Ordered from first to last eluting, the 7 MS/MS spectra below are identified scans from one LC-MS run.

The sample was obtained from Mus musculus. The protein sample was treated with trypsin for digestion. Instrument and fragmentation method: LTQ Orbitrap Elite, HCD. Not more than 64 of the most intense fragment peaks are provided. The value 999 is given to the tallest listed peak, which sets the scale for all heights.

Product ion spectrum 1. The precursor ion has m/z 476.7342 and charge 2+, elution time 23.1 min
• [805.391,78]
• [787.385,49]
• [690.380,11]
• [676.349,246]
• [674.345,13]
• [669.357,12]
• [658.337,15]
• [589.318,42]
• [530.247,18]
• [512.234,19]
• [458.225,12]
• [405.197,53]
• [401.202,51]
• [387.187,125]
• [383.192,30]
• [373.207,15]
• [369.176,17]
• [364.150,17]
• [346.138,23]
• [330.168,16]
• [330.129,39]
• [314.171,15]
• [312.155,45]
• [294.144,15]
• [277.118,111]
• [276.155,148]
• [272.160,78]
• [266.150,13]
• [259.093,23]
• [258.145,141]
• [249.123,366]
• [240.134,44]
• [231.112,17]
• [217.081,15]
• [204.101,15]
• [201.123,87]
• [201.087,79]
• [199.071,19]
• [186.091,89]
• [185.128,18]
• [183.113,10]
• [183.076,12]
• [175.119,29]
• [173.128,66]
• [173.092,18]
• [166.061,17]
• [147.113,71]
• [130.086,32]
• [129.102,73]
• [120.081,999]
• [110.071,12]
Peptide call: FESLAEEK
Probability correct: 0.99
Other contenders: none in contention
Peak assignments: 120.081 (immonium F) | 129.102 (y1-H2O) | 130.086 (y1-NH3) | 147.113 (y1) | 173.092 (AE-CO internal) | 173.128 (SL-CO internal) | 183.076 (AE-H2O internal) | 183.113 (SL-H2O internal) | 185.128 (LA internal) | 199.071 (ES-H2O internal) | 201.087 (AE internal) | 201.123 (SL internal) | 217.081 (ES internal) | 249.123 (a2) | 258.145 (y2-H2O) | 259.093 (EE internal) | 272.160 (SLA internal) | 276.155 (y2) | 277.118 (b2) | 314.171 (LAE internal) | 330.129 (AEE internal) | 330.168 (y6-NH3++) | 346.138 (b3-H2O) | 364.150 (b3) | 387.187 (y3-H2O) | 401.202 (ESLA internal) | 405.197 (y3) | 458.225 (y4-H2O) | 589.318 (y5) | 658.337 (y6-H2O) | 676.349 (y6) | 787.385 (y7-H2O) | 805.391 (y7)

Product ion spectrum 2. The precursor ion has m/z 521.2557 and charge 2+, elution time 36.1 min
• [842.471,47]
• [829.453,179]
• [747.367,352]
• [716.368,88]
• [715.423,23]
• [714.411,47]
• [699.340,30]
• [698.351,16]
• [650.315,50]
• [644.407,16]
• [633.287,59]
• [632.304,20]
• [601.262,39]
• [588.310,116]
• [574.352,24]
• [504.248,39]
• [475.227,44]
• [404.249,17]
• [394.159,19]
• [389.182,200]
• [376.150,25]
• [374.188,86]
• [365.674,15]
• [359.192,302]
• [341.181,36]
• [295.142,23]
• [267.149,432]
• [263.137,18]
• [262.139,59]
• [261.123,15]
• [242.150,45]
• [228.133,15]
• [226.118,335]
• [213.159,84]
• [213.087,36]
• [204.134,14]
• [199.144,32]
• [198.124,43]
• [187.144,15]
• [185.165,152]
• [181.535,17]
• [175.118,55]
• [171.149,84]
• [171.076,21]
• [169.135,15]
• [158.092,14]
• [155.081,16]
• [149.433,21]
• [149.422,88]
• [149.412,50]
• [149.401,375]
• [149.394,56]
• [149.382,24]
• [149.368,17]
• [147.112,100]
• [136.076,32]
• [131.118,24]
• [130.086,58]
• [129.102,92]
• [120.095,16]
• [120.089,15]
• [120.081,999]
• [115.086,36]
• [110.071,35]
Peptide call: FFPQYPDK
Probability correct: 0.95
Other contenders: none in contention
Peak assignments: 120.081 (immonium F) | 129.102 (y1-H2O) | 130.086 (y1-NH3) | 136.076 (immonium Y) | 147.112 (y1) | 198.124 (PQ-CO internal) | 213.087 (PD internal) | 226.118 (PQ internal) | 261.123 (YP internal) | 262.139 (y2) | 267.149 (a2) | 295.142 (b2) | 341.181 (y3-H2O) | 359.192 (y3) | 365.674 (y6-NH3++) | 374.188 (y6++) | 376.150 (YPD internal) | 389.182 (PQY internal) | 504.248 (y4-H2O) | 601.262 (PQYPD internal) | 632.304 (y5-H2O) | 633.287 (y5-NH3) | 650.315 (y5) | 747.367 (y6)
Apparently also in the isolation window: IVLQIDNAR, charge 2, m/z 521.31; its peaks: 175.118 (y1) | 213.159 (b2) | 475.227 (y4) | 588.310 (y5) | 716.368 (y6) | 829.453 (y7)

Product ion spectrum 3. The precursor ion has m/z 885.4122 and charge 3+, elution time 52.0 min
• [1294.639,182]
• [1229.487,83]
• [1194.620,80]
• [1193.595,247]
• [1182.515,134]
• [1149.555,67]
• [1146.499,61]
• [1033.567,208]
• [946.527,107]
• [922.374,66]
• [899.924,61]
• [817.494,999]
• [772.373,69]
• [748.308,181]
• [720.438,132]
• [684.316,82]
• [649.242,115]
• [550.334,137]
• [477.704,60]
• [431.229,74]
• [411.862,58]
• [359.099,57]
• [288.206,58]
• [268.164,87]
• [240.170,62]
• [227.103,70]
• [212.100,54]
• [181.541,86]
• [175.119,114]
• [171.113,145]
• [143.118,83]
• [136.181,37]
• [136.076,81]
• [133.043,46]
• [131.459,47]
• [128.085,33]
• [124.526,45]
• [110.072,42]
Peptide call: YNSHM[Oxidation]VPEDGTLTC[Carbamidomethyl]SEPGIYVLR
Probability correct: 0.99
Other contenders: none in contention
Peak assignments: 110.072 (immonium H) | 133.043 (immonium C(cam)) | 136.076 (immonium Y) | 143.118 (GI-CO internal) | 171.113 (GI internal) | 175.119 (y1) | 227.103 (PE internal) | 268.164 (PGI internal) | 288.206 (y2) | 431.229 (PGIY internal) | 550.334 (y4) | 649.242 (b5) | 720.438 (y6) | 748.308 (b6) | 817.494 (y7) | 946.527 (y8) | 1033.567 (y9) | 1193.595 (y10) | 1229.487 (b11-H2O) | 1294.639 (y11)

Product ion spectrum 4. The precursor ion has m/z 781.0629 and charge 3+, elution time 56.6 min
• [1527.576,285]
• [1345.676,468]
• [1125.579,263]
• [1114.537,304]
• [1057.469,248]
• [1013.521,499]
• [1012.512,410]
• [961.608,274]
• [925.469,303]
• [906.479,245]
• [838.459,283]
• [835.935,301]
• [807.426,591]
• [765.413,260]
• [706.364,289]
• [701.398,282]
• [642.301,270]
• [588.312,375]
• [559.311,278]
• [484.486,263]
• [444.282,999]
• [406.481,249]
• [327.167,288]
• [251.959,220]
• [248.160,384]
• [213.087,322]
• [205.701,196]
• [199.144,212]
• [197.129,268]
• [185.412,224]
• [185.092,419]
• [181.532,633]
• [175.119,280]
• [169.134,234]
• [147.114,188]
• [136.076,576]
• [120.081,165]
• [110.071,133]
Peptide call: VVLNM[Oxidation]NLTPTQGSYTFDPVTK
Probability correct: 0.90
Other contenders: none in contention
Peak assignments: 120.081 (immonium F) | 136.076 (immonium Y) | 147.114 (y1) | 199.144 (b2) | 248.160 (y2) | 327.167 (PTQ internal) | 444.282 (y4) | 559.311 (y5) | 706.364 (y6) | 807.426 (y7) | 1114.537 (y10)
Apparently also in the isolation window: DPDQTDGPGLGYLSSHIANVER, charge 3, m/z 781.04; its peaks: 175.119 (y1) | 213.087 (b2) | 588.312 (y5) | 701.398 (y6) | 838.459 (y7) | 1012.512 (y9)

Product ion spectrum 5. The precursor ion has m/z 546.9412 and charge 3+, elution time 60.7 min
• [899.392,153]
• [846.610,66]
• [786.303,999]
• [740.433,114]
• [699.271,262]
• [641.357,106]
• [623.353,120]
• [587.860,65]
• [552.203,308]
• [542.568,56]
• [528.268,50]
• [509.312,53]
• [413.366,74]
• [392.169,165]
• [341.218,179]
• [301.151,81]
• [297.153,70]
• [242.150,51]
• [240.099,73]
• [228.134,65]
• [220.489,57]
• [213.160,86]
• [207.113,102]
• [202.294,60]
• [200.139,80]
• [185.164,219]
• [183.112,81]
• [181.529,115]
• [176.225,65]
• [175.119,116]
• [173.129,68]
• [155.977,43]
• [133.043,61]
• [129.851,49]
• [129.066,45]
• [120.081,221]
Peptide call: VIQVSNVLSFC[Carbamidomethyl]GC[Carbamidomethyl]R
Probability correct: 0.99
Other contenders: none in contention
Peak assignments: 120.081 (immonium F) | 133.043 (immonium C(cam)) | 175.119 (y1) | 185.164 (a2) | 200.139 (QV-CO internal) | 213.160 (b2) | 228.134 (QV internal) | 242.150 (IQ internal) | 301.151 (VSN internal) | 341.218 (b3) | 392.169 (y3) | 509.312 (b5-H2O) | 552.203 (y4) | 623.353 (b6-H2O) | 641.357 (b6) | 699.271 (y5) | 740.433 (b7) | 786.303 (y6) | 899.392 (y7)

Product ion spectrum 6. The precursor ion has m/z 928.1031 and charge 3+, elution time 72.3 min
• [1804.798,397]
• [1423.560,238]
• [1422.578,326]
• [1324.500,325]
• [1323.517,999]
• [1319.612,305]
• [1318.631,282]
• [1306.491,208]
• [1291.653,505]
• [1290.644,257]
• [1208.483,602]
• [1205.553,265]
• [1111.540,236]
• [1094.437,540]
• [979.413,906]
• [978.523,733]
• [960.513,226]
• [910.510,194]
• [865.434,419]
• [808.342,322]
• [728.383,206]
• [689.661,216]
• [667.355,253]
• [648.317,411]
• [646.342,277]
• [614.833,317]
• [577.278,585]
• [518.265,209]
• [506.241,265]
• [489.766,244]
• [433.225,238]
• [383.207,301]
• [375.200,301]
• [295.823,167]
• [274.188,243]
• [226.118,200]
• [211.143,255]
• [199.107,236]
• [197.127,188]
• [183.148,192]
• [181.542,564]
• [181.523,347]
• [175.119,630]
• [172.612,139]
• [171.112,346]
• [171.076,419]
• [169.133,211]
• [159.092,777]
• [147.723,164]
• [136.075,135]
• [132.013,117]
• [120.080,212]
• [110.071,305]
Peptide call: TPLSDTLHLPVWVDNDGNC[Carbamidomethyl]AAMAER
Probability correct: 0.99
Other contenders: none in contention
Peak assignments: 110.071 (immonium H) | 159.092 (immonium W) | 169.133 (PV-CO internal) | 171.112 (a2) | 175.119 (y1) | 183.148 (PL-CO internal) | 197.127 (PV internal) | 199.107 (b2) | 211.143 (PL internal) | 375.200 (y3) | 383.207 (PVW internal) | 433.225 (b8++) | 489.766 (b9++) | 506.241 (y4) | 577.278 (y5) | 648.317 (y6) | 728.383 (b7) | 808.342 (y7) | 865.434 (b8) | 960.513 (b9-H2O) | 978.523 (b9) | 979.413 (y9) | 1094.437 (y10) | 1208.483 (y11) | 1306.491 (y12-NH3) | 1323.517 (y12) | 1422.578 (y13) | 1804.798 (y16)

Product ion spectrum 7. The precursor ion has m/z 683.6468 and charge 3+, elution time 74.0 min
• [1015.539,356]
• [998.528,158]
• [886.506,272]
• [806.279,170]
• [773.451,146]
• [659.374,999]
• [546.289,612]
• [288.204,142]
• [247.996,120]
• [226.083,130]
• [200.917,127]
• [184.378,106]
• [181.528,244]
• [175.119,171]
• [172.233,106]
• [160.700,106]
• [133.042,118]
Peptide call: LEC[Carbamidomethyl]C[Carbamidomethyl]ENEVENIIEEIR
Probability correct: 0.90
Other contenders: none in contention
Peak assignments: 133.042 (immonium C(cam)) | 175.119 (y1) | 288.204 (y2) | 546.289 (y4) | 659.374 (y5) | 806.279 (b6) | 886.506 (y7) | 998.528 (y8-NH3) | 1015.539 (y8)